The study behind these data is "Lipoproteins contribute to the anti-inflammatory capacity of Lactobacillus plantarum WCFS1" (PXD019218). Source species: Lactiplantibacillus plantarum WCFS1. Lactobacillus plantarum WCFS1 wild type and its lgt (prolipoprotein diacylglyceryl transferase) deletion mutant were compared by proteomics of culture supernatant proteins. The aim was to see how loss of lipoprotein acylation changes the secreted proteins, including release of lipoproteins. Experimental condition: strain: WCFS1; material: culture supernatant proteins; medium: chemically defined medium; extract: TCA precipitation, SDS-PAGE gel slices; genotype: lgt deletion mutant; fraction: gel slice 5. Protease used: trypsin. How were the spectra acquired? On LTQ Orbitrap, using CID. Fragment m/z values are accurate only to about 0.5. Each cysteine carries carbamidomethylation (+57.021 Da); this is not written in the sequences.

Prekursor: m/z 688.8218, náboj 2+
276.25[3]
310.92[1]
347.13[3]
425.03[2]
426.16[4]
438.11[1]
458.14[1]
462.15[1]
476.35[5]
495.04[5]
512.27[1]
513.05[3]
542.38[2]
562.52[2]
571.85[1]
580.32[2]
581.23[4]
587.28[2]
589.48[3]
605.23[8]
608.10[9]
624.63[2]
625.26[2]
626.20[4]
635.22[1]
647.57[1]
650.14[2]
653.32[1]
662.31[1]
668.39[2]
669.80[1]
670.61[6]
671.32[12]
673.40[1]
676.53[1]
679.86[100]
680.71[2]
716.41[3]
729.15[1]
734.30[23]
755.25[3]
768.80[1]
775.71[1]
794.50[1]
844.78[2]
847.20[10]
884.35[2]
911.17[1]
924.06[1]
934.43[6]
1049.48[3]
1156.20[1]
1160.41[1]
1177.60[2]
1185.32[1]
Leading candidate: QAQDSIEEEATR, very strong
Mods: none
Elemental formula: C54H89N17O25
Calculated mass: 1375.6216 Da
Precursor error: +5.4 ppm
Bond coverage: 9 of 11
Protein match: Small ribosomal subunit protein uS2 (rpsB, Q88VJ4)
Protein's organism: Lactiplantibacillus plantarum
Peak annotations: 276.25 y(2); 347.13 y(3); 425.03 b(4)-H2O; 426.16 b(4)-NH3; 476.35 y(4); 513.05 b(5)-NH3; 580.32 y(10)-H2O^2; 589.48 y(10)^2; 605.23 y(5); 626.20 b(6)-NH3; 679.86 prec-H2O^2; 716.41 y(6)-H2O; 734.30 y(6); 755.25 b(7)-NH3; 847.20 y(7); 884.35 b(8)-NH3; 934.43 y(8); 1049.48 y(9); 1177.60 y(10)